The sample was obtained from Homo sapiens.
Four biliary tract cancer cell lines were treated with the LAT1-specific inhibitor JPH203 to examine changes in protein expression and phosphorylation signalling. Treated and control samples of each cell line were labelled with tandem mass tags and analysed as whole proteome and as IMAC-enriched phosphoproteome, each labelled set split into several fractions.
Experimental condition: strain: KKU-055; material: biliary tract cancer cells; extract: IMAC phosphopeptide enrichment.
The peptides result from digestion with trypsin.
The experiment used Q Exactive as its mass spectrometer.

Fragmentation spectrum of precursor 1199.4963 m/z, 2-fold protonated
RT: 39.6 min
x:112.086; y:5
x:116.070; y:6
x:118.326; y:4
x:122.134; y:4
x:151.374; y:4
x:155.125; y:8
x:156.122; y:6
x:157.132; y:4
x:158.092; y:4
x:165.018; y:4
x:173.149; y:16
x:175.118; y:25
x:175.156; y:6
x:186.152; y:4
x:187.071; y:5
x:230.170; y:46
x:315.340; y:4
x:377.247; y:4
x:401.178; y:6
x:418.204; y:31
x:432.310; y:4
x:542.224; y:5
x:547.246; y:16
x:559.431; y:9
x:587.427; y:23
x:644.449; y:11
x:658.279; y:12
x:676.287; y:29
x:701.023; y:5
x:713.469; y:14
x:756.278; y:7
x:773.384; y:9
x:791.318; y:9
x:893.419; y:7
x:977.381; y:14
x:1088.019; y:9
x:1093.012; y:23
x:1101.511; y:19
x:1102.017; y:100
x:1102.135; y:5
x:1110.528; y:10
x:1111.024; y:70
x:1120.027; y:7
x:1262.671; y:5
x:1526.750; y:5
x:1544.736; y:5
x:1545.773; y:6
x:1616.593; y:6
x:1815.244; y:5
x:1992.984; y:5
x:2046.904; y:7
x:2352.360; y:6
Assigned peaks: 230.170: intact tag, 418.204: y4, 676.287: y6, 175.118: y1, 587.427: b1, 547.246: y5, 977.381: y9, 713.469: b3-H3PO4, 658.279: y6-H2O, 644.449: b2, 559.431: a1, 791.318: y7, 401.178: y4-NH3, 112.086: imm R-NH3, 158.092: y1-NH3
Possible identities:
  [TMT6plex]-K[TMT6plex]GS[Phospho]GS[Phospho]EQEGEDEEGGER [very strong, 99%]
Mods: a TMT 6/10/11-plex tag on the N-terminus, a TMT 6/10/11-plex tag on K1, phosphorylation on S3 and phosphorylation on S5 | Molecular formula: C83[13C]8H148N24[15N]2O45P2 | Monoisotopic mass: 2396.9776 Da | Precursor error: +0.2 ppm | Explained intensity: 38% | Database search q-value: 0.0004 | Taxon: Homo sapiens | Neutral mass: 2396.978 Da